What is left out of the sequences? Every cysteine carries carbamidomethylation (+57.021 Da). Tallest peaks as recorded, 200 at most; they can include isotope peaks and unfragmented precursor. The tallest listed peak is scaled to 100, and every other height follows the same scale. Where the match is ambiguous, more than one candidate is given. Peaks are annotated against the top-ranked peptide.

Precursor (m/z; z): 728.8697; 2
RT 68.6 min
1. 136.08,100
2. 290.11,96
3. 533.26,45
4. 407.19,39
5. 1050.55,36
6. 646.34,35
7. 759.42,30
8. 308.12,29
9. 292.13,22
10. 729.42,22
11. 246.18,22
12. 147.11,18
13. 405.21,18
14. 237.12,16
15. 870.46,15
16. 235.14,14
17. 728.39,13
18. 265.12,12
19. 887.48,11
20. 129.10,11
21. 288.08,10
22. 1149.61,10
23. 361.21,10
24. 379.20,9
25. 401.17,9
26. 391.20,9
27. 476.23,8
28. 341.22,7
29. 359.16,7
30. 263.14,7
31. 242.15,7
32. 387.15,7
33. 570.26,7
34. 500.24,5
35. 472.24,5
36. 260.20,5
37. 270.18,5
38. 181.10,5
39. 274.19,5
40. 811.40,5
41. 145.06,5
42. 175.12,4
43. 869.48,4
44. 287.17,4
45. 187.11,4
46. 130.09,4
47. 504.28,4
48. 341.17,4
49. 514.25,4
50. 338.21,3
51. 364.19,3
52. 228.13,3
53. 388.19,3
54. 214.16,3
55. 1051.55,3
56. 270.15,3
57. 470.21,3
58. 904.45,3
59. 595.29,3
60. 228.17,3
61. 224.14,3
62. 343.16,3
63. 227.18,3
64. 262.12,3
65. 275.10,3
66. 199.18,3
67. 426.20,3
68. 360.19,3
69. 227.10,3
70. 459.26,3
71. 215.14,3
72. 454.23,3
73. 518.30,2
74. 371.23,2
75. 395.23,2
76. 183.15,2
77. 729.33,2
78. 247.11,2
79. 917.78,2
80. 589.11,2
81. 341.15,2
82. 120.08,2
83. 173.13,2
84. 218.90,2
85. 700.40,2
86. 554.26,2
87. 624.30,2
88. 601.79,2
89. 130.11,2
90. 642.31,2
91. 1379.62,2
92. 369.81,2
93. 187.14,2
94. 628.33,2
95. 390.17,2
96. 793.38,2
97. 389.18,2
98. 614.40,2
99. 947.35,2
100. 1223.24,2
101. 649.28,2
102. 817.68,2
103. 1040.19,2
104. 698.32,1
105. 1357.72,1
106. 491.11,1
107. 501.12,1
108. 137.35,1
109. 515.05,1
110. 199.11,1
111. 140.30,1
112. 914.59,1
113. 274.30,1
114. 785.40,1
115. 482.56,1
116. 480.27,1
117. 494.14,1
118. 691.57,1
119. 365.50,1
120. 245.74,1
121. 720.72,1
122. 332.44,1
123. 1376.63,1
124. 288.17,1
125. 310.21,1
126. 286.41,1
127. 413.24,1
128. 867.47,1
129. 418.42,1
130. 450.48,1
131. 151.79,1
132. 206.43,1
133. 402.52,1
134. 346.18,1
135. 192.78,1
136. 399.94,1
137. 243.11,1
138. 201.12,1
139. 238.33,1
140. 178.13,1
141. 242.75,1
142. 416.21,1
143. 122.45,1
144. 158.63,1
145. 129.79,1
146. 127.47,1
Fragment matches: 147.11 -> y1 +K, 246.18 -> y2 +V, 361.21 -> y3 +D, 476.23 -> y4 +D, 533.26 -> y5 +G, 646.34 -> y6 +I, 759.42 -> y7 +L, 887.48 -> y8 +Q, 1050.55 -> y9 +Y, 1149.61 -> y10 +V, 145.06 -> b1 +(carb)-T, 308.12 -> b2 +Y, 407.19 -> b3 +V, 570.26 -> b4 +Y, 698.32 -> b5 +Q, 811.40 -> b6 +L, 129.10 -> y1-H2O, 130.09 -> y1-NH3, 228.17 -> y2-H2O, 628.33 -> y6-H2O, 869.48 -> y8-H2O, 870.46 -> y8-NH3, 290.11 -> b2-H2O, 389.18 -> b3-H2O, 793.38 -> b6-H2O, 379.20 -> a3, 199.18 -> int LI-CO, 214.16 -> int QL-CO, 227.18 -> int LI, 235.14 -> int YV-CO, 242.15 -> int QL, 263.14 -> int YV, 288.08 -> int GDD, 292.13 -> int YQ, 387.15 -> int GDDV, 391.20 -> int VYQ, 401.17 -> int IGDD, 405.21 -> int YQL, 426.20 -> int YVY, 504.28 -> int VYQL, 518.30 -> int YQLI, 554.26 -> int YVYQ, 136.08 -> Imm-Y, 130.11 -> y1-H2O M+1, 1051.55 -> y9 M+1
Best candidate: (carb)-TYVYQLIGDDVK [firm, 99%]
Mods: carbamylation on the N-terminus; Elemental formula: C66H101N15O22; Calculated monoisotopic mass: 1455.7246 Da; Error: +0.2 ppm; Bond coverage: 11 of 11; Source protein: Vacuolar protein sorting-associated protein 29 (VPS29, Q9UBQ0); Protein positions: 162-173; Taxon: Homo sapiens; Residues whose order the peaks leave open: none

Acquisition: The sample material stems from Homo sapiens. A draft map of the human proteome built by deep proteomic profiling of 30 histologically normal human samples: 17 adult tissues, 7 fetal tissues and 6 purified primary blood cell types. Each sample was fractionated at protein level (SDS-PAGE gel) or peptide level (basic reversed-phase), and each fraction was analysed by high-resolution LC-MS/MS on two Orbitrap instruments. Experimental condition: clinical group: histologically normal; time: adult; material: monocytes; extract: basic reversed-phase peptide fractionation; method: basic reversed-phase fractionation, LTQ Orbitrap Elite; fraction: 13. Fragmentation = HCD.